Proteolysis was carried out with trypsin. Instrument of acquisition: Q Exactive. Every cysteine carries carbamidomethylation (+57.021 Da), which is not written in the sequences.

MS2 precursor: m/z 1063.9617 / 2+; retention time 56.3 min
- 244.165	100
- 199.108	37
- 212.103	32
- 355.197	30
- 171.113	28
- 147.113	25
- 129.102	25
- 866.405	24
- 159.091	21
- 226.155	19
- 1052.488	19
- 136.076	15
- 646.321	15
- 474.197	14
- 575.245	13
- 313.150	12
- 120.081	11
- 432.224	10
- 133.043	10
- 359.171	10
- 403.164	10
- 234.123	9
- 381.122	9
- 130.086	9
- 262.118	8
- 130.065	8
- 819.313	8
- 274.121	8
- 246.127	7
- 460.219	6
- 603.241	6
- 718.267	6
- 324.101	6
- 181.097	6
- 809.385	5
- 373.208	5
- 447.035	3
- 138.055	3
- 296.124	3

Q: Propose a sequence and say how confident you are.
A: TPNFDEDQQWGYCLEPK
Certainty: very strong
Also possible: none close

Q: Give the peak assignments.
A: y1 147.113 | y2 244.165 | y3 373.208 | y5 646.321 | y6 809.385 | y7 866.405 | y8 1052.488 | b2 199.108 | b3 313.150 | b4 460.219 | b5 575.245 | b7 819.313 | y1-H2O 129.102 | y1-NH3 130.086 | y2-H2O 226.155 | y3-H2O 355.197 | b2-H2O 181.097 | b3-NH3 296.124 | a2 171.113 | a4 432.224 | internal PN 212.103 | internal NF-CO 234.123 | internal CL-CO 246.127 | internal NF 262.118 | internal CL 274.121 | internal YC 324.101 | internal PNF 359.171 | internal GYC 381.122 | internal CLE 403.164 | internal PNFD 474.197 | internal PNFDE 603.241 | internal PNFDED 718.267 | F immonium 120.081 | C(cam) immonium 133.043 | Y immonium 136.076 | W immonium 159.091

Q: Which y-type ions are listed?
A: y1, y2, y3, y5, y6, y7 and y8.

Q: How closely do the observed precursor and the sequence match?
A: Since the calculated m/z is 1063.9598, the error works out to +1.8 ppm.

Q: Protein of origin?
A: Coagulation factor XII (F12, Q80YC5), residues 76 to 92.